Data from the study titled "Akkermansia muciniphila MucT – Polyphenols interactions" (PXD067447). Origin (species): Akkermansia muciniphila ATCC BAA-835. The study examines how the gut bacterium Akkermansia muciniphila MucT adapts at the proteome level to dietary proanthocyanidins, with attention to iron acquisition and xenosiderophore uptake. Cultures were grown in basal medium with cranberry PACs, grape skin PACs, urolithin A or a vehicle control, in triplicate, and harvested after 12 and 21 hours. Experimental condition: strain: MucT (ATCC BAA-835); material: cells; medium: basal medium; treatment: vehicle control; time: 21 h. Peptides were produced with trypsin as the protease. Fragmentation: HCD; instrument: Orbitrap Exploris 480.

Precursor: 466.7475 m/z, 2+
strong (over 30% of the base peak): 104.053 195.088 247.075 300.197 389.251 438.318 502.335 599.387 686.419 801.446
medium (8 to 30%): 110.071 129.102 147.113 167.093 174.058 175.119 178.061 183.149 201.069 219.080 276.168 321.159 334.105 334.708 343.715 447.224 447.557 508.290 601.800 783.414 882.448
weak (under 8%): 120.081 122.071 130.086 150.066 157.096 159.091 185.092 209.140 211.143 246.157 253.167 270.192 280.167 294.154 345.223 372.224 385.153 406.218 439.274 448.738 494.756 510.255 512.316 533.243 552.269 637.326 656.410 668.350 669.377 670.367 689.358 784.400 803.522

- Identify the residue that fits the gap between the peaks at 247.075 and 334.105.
  Spacing 87.030 -> serine (S), residue mass 87.032.

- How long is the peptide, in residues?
  It contains 8 residues.

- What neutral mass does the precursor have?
  931.480 Da, found by subtracting 1.00728 from the m/z and multiplying the difference by 2.

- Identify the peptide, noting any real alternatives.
  MDSPIITR
Estimated confidence: near certain, 99%
Close rivals: -

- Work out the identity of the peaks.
  m/z 175.119: y1
m/z 276.168: y2
m/z 389.251: y3
m/z 502.335: y4
m/z 599.387: y5
m/z 300.197: y5^2+
m/z 686.419: y6
m/z 343.715: y6^2+
m/z 801.446: y7
m/z 247.075: b2
m/z 334.105: b3
m/z 372.224: y3-NH3
m/z 334.708: y6-H2O^2+
m/z 219.080: a2
m/z 157.096: int. SP-CO
m/z 183.149: int. PI-CO
m/z 185.092: int. SP
m/z 211.143: int. PI
m/z 104.053: Imm-M

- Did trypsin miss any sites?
  There are none.